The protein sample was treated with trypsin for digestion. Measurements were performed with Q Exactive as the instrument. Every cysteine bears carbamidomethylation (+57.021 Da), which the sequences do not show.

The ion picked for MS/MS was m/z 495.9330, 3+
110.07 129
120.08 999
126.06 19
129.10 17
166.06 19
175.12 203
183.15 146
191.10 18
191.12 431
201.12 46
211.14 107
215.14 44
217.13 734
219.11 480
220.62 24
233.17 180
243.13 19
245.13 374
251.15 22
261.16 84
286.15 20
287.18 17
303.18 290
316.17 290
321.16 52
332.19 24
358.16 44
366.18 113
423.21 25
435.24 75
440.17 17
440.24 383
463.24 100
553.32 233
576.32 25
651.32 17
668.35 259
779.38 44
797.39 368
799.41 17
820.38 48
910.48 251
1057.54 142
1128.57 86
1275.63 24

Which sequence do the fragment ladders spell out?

At charge 3+, a precursor m/z of 495.9330 gives a neutral mass of 1484.777 Da.

The y-ion series, read from the C-terminus, with a start of 19.018 (water plus a proton):
y1 175.12: +156.10 = R
y2 303.18: +128.06 = Q
y3 440.24: +137.06 = H
y4 553.32: +113.08 = L/I
y5 668.35: +115.03 = D
y6 797.39: +129.04 = E
y7 910.48: +113.09 = L/I
y8 1057.54: +147.06 = F
y9 1128.57: +71.03 = A
Step from the last y ion to MH+: 357.21 = an unread stretch

b ions read from the N-terminal end; the starting point is a proton (1.007):
b2 211.14: +210.13 = a mass that would fit L/I + P
b 576.32: +365.18 = an unread stretch

Between the cleavages of b 211.14 and y 1128.57, by the precursor mass: 147.08 = F

What the steps support is [210.13 Da]FAFLEDLHQR; they leave the rest open. I and L are not distinguished.

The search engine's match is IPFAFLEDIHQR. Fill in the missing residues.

The gap of 210.13 is IP, calculated 210.137.
Calculated mass 1484.778 Da; observed 1484.777 Da.

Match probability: 0.99
Peak identities: {"110.07": "imm H", "120.08": "imm F", "175.12": "y1", "183.15": "a2", "191.12": "int FA-CO", "211.14": "b2", "215.14": "int LE-CO", "217.13": "int PF-CO", "219.11": "int FA", "220.62": "y3++", "233.17": "int FL-CO", "243.13": "int LE", "245.13": "int PF", "251.15": "int IH", "261.16": "int FL", "286.15": "y2-NH3", "303.18": "y2", "316.17": "int PFA", "332.19": "int AFL", "358.16": "int LED", "366.18": "int FAF", "423.21": "y3-NH3", "440.24": "y3", "463.24": "int PFAF", "553.32": "y4", "576.32": "b5", "651.32": "y5-NH3", "668.35": "y5", "779.38": "y6-H2O", "797.39": "y6", "910.48": "y7", "1057.54": "y8", "1128.57": "y9"}